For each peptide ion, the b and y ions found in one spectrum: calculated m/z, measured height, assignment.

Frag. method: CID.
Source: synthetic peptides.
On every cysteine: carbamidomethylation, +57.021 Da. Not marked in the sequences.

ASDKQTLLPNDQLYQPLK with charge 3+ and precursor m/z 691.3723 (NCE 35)
316.156	2	b6++
357.250	13	y3
372.698	3	b7++
402.198	1	b4
429.240	7	b8++
445.261	3	y7++
477.766	2	b9++
485.308	10	y4
502.774	2	y8++
530.257	3	b5
534.788	4	b10++
559.796	5	y9++
592.301	6	b11++
608.322	100	y10++
631.305	6	b6
648.372	24	y5
656.331	14	b12++
664.864	41	y11++
712.873	5	b13++
721.406	5	y12++
744.389	25	b7
761.456	9	y6
771.930	4	y13++
794.404	10	b14++
835.959	5	y14++
857.473	79	b8
858.434	45	b15++
889.514	6	y7
900.007	4	y15++
906.960	4	b16++
954.525	7	b9
957.520	5	y16++
963.502	13	b17++
1001.036	1	y17++
1004.541	4	y8
1068.568	2	b10
1118.584	2	y9
1183.595	1	b11
1215.637	13	y10

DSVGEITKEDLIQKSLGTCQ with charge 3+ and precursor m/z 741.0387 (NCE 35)
302.135	1	b3
307.107	9	y2
408.155	5	y3
461.227	4	y8++
465.176	17	y4
488.199	3	b5
517.769	4	y9++
537.751	4	b10++
574.311	2	y10++
578.260	6	y5
594.293	11	b11++
601.283	5	b6
631.824	2	y11++
650.835	12	b12++
665.292	13	y6
696.345	6	y12++
702.330	4	b7
714.864	26	b13++
760.393	3	y13++
778.912	8	b14++
793.387	14	y7
810.917	5	y14++
822.428	17	b15++
830.425	2	b8
867.459	4	y15++
878.970	100	b16++
907.481	26	b17++
921.446	17	y8
931.980	3	y16++
958.005	44	b18++
959.468	19	b9
960.491	6	y17++
1010.025	2	y18++
1034.530	2	y9
1038.020	43	b19++
1074.495	4	b10
1187.579	11	b11
1300.663	9	b12
1428.722	2	b13

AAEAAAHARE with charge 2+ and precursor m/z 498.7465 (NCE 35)
143.081	4	b2
148.060	1	y1
272.124	26	b3
292.151	4	y5++
304.162	16	y2
311.651	1	b7++
343.161	32	b4
347.169	8	b8++
363.188	60	y7++
375.199	49	y3
414.198	34	b5
425.220	70	b9++
427.709	52	y8++
463.228	32	y9++
485.235	25	b6
512.258	80	y4
583.295	100	y5
622.294	31	b7
654.332	77	y6
693.331	14	b8
725.369	56	y7
854.411	24	y8

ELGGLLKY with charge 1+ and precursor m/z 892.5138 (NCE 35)
310.176	32	y2
357.177	10	b4
423.260	34	y3
470.261	63	b5
536.344	7	y4
583.345	93	b6
593.366	12	y5
650.387	46	y6
711.440	100	b7
763.471	37	y7

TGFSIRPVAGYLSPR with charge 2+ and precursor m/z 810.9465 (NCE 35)
272.172	4	y2
306.145	2	b3
359.204	3	y3
393.177	2	b4
472.288	2	y4
480.269	1	y9++
506.261	3	b5
558.320	3	y10++
575.306	2	b11++
614.862	6	y11++
635.351	4	y5
658.378	2	y12++
662.362	22	b6
675.364	2	b13++
692.373	9	y6
723.891	3	b14++
731.912	3	y13++
760.423	3	y14++
763.410	13	y7
858.483	3	b8
862.478	3	y8
929.520	6	b9
959.531	100	y9
986.542	7	b10
1115.632	1	y10
1149.605	10	b11
1262.689	13	b12
1349.721	21	b13
1446.774	4	b14

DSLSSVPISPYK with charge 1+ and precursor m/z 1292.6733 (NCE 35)
407.229	10	y3
494.261	11	y4
589.283	2	b6
686.336	7	b7
704.398	100	y6
803.466	7	y7
886.452	2	b9
890.498	4	y8
977.530	6	y9
1090.614	4	y10
1146.568	3	b11
1177.646	42	y11

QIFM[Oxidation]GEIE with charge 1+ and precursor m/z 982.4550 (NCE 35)
447.209	10	y4
536.254	6	b4
594.244	41	y5
722.318	46	b6
741.312	52	y6
835.402	100	b7
854.396	3	y7

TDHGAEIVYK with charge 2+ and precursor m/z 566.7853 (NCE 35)
310.176	9	y2
354.141	6	b3
409.245	3	y3
411.162	1	b4
458.748	100	y8++
482.199	2	b5
516.261	5	y9++
522.329	5	y4
611.242	3	b6
651.371	3	y5
722.408	5	y6
724.326	5	b7
779.430	27	y7
823.394	10	b8
916.489	3	y8
986.458	6	b9